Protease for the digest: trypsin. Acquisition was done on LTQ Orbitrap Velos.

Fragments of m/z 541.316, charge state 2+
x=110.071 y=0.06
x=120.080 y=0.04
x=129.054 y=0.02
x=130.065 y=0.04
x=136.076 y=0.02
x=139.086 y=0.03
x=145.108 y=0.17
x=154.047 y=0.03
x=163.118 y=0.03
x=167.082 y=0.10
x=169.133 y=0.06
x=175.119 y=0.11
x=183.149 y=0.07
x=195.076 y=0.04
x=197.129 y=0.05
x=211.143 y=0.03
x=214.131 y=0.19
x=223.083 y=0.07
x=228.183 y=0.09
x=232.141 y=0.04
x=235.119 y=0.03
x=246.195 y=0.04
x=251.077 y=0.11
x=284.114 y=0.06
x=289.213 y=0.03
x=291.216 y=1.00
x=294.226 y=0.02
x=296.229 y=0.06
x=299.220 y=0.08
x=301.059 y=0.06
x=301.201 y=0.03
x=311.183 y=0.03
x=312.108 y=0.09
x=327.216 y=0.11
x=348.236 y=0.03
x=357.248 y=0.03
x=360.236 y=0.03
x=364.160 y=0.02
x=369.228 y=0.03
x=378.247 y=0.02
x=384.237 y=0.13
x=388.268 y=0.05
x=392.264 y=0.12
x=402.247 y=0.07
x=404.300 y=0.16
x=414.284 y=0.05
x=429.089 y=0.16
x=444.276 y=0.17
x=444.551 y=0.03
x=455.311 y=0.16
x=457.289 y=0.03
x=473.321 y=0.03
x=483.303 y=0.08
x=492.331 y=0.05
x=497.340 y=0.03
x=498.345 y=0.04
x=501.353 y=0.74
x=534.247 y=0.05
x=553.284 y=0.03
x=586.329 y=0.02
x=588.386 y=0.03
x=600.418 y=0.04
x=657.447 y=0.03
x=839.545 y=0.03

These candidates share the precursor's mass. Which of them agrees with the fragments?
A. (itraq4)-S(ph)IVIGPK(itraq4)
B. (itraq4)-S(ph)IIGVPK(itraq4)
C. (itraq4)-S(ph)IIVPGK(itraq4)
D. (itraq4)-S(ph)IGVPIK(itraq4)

Answer: D

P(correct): 99%
Annotation: 291.216 = y1, 501.353 = y3, 404.300 = y2, 384.237 = b3-H3PO4, 327.216 = b2-H3PO4, 312.108 = b1, 483.303 = b4-H3PO4, 183.149 = PI-CO internal, 284.114 = a1, 169.133 = VP-CO internal, 492.331 = p-H3PO4 2+, 197.129 = VP internal, 600.418 = y4, 657.447 = y5, 211.143 = PI internal